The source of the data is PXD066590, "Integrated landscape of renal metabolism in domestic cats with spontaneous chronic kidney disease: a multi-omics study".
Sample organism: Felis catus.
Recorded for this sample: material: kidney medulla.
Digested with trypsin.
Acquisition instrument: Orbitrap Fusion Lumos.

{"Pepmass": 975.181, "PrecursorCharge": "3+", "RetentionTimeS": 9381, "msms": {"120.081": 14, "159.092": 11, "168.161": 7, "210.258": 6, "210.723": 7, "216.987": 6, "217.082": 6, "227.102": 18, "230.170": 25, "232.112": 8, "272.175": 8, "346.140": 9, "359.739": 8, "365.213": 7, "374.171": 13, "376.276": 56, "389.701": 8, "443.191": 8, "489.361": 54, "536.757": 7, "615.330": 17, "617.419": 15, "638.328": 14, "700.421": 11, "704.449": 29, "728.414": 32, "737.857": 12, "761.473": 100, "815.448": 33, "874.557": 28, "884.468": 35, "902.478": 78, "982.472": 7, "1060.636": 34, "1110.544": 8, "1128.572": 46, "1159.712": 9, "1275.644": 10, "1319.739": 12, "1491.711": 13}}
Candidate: [TMT6plex]-AAEGGLSSPEFSELC[Carbamidomethyl]VWLGSQIK[TMT6plex] [99%]
Modified residues: a TMT 6/10/11-plex tag on the N-terminus, carbamidomethylation on C15 and a TMT 6/10/11-plex tag on K23 | Chemical formula: C125[13C]8H209N29[15N]2O40S | Intensity explained: 84% | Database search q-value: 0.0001 | Source protein: Family with sequence similarity 98 member B (FAM98B, A0ABI7YTI6) | Protein's organism: Felis catus | Precursor neutral mass: 2922.521 Da | Order taken from the database: A1-G5, P9-E10, S12-E13
Matched peaks: 376.276 -> y1, 489.361 -> y2, 617.419 -> y3, 704.449 -> y4, 761.473 -> y5, 874.557 -> y6, 1060.636 -> y7, 1159.712 -> y8, 1319.739 -> y9, 615.330 -> b5, 728.414 -> b6, 815.448 -> b7, 902.478 -> b8, 1128.572 -> b10, 1275.644 -> b11, 1491.711 -> b13, 884.468 -> b8-H2O, 700.421 -> a6, 217.082 -> internal SE, 227.102 -> internal PE, 374.171 -> internal PEF, 120.081 -> imm(F), 159.092 -> imm(W), 230.170 -> whole tag